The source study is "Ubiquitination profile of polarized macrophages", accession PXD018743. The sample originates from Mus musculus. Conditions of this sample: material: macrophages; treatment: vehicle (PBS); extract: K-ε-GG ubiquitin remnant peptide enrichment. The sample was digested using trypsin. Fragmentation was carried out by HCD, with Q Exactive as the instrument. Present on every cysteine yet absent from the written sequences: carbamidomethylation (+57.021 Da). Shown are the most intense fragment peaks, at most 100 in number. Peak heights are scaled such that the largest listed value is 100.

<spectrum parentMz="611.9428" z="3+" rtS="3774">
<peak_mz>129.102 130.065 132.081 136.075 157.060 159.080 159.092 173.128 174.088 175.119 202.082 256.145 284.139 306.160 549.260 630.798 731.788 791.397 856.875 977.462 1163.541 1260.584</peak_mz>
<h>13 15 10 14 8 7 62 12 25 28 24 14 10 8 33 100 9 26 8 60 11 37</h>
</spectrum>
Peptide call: NSWGEPWGEK(+114.04)GWMR (very strong, 99%)
Molecular formula: C82H112N24O23S
Calculated mass: 1832.8053 Da
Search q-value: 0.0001
Protein: Cathepsin Z (Ctsz, Q9WUU7)
Protein positions: 264-277
Taxon: Mus musculus
Observed mass: 1832.807 Da
Residues the ladder does not order: N1-S2, W3-E5, G8-E9, G11-W12
Annotated peaks: 159.092: imm(W), 174.088: a(2), 175.119: y(1), 202.082: b(2), 256.145: internal PW-28, 284.139: internal PW, 306.160: y(2), 549.260: y(4), 630.798: y(9)^2, 791.397: y(5), 977.462: y(7), 1163.541: y(8), 1260.584: y(9)